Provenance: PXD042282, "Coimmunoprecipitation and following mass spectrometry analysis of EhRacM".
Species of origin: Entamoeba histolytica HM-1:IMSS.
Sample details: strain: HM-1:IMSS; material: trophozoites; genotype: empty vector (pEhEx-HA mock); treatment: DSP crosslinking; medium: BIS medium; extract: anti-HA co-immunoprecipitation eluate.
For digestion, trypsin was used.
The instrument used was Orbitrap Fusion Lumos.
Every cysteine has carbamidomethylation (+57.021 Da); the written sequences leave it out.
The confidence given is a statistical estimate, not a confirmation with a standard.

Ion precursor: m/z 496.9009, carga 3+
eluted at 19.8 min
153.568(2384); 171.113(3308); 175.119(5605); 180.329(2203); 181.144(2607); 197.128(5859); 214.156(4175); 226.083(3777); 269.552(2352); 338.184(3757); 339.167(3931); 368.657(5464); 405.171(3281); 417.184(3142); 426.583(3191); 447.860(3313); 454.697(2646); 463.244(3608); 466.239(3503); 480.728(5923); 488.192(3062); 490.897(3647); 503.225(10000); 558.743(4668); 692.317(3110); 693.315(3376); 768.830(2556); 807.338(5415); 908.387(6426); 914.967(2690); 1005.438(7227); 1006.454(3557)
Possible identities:
1. QLNQPTDNDCKR, high
Modified residues: only the fixed ones
Elemental formula: C58H97N21O23S
Calculated mass: 1487.6787 Da
Error: +1.5 ppm
Explained intensity: 52%
Bonds covered: 6 of 11
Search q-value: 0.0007
Order taken from the database: Q1-Q4, N8-D9, C10-K11
Fragment matches: [(175.119, "y1 +R"), (463.244, "y3 +CK"), (692.317, "y5 +ND"), (807.338, "y6 +D"), (908.387, "y7 +T"), (454.697, "y7++"), (1005.438, "y8 +P"), (503.225, "y8++"), (558.743, "y9-NH3++"), (338.184, "b3-H2O"), (339.167, "b3-NH3"), (466.239, "b4-H2O"), (214.156, "a2"), (490.897, "prec-H2O+++")]